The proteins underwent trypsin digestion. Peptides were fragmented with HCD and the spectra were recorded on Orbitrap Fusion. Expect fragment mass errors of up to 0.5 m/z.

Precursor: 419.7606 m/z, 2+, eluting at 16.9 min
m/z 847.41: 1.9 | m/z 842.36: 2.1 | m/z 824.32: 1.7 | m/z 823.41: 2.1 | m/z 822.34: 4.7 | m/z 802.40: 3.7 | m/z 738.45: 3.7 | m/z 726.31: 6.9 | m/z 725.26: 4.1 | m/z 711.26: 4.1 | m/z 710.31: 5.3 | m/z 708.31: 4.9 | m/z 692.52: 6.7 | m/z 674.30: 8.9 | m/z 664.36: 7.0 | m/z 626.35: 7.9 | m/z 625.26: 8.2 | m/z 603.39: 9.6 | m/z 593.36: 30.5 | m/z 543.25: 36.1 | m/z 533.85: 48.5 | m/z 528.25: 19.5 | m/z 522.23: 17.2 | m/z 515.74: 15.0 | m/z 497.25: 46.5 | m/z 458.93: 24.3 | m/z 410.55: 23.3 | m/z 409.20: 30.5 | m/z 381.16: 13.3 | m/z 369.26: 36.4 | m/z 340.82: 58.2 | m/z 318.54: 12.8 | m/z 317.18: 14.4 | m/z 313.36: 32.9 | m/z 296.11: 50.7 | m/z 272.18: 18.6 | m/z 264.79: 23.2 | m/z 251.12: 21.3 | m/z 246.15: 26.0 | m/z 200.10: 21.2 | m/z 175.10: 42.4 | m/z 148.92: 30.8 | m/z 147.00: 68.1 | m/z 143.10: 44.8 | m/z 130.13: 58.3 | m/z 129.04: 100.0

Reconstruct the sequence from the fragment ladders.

Precursor: m/z 419.7606; charge: 2+; neutral mass: 837.507 Da.

y series, reading in from the C-terminus, initial value water plus a proton (19.018):
y1 147.00: +127.98 = K/Q
y2 246.15: +99.15 = V
y3 317.18: +71.03 = A
y5 543.25: +226.07 = a gap consistent with E + P, or L/I + L/I
From the last y ion up to MH+: 295.26 = a gap (residues unknown)

Stepping through the b ions from the N-terminus, beginning from a proton (1.007):
b? 296.11: +295.10 = a gap (residues unknown)
b? 409.20: +113.09 = L/I
b? 522.23: +113.03 = L/I
b? 593.36: +71.13 = A
b? 692.52: +99.16 = V
From the end of the b ladder to the whole peptide (MH+, less water): 127.98 = K/Q

Together the steps give (295.10 Da)LLAV(K/Q), with each open stretch written as its mass. L is written for L/I.

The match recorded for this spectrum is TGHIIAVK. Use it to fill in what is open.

TGH accounts for the 295.10 gap (calc. 295.128).
Peptide mass: 837.507 Da (calculated).

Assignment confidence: very high, 99%
Fragment matches:
y1 147.00
y2 246.15
y3 317.18
y5 543.25
y5^2 272.18
y6^2 340.82
y7^2 369.26
b3 296.11
b4 409.20
b5 522.23
b6 593.36
b7 692.52
y1-H2O 129.04
b7-H2O 674.30
a4 381.16
a7 664.36
prec-H2O^2 410.55